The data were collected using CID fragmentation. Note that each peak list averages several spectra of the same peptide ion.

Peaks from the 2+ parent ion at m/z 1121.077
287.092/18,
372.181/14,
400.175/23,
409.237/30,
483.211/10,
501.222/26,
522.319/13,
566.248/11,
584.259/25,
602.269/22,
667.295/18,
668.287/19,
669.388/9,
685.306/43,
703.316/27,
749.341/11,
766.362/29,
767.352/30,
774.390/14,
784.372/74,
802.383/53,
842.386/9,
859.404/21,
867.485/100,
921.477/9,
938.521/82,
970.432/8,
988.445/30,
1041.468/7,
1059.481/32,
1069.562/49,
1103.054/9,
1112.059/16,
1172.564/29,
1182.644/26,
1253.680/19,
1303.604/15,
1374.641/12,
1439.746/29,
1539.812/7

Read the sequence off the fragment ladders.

The precursor is at m/z 1121.077, its charge is 2+, and its neutral mass is 2240.139 Da.

Start at 19.018 (water plus a proton) and follow the y series from the C-terminus:
y? 409.237: +390.219 = an open gap
y? 522.319: +113.082 = L/I
y? 669.388: +147.069 = F
y? 867.485: +198.097 = maybe P + T; order not shown
y? 938.521: +71.036 = A
y? 1069.562: +131.041 = M
y? 1182.644: +113.082 = L/I
y? 1253.680: +71.036 = A
y? 1439.746: +186.066 = maybe W, or A + D, or E + G; order not shown
From: last y ion; to: whole peptide (MH+); difference: 801.40 = an open gap

The b series is read from the N-terminus and starts from a proton (1.007):
b? 287.092: +286.085 = an open gap
b? 400.175: +113.083 = L/I
b? 501.222: +101.047 = T
b? 602.269: +101.047 = T
b? 703.316: +101.047 = T
b? 802.383: +99.067 = V
b? 859.404: +57.021 = G
b? 988.445: +129.041 = E
b? 1059.481: +71.036 = A
b? 1172.564: +113.083 = L/I
b? 1303.604: +131.040 = M
b? 1374.641: +71.037 = A

Combined: {286.085}LTTTVGEALMA{198.097}FL{390.219}. These steps give only the mass of each gap. Any L could be I.

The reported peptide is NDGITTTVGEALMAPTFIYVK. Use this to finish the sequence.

Gap 286.085 -> NDG (286.091)
Gap 198.097 -> PT (198.100)
Gap 390.219 -> YVK (390.227)
The peptide's calculated mass is 2240.140 Da.

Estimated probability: 98%
Matched peaks:
409.237 → y3
522.319 → y4
669.388 → y5
867.485 → y7
938.521 → y8
1069.562 → y9
1182.644 → y10
1253.680 → y11
1439.746 → y13
921.477 → y17++
287.092 → b3
400.175 → b4
501.222 → b5
602.269 → b6
703.316 → b7
802.383 → b8
859.404 → b9
988.445 → b10
1059.481 → b11
1172.564 → b12
1303.604 → b13
1374.641 → b14
483.211 → b5-H2O
584.259 → b6-H2O
685.306 → b7-H2O
784.372 → b8-H2O
970.432 → b10-H2O
1041.468 → b11-H2O
372.181 → a4
774.390 → a8
1112.059 → p-H2O++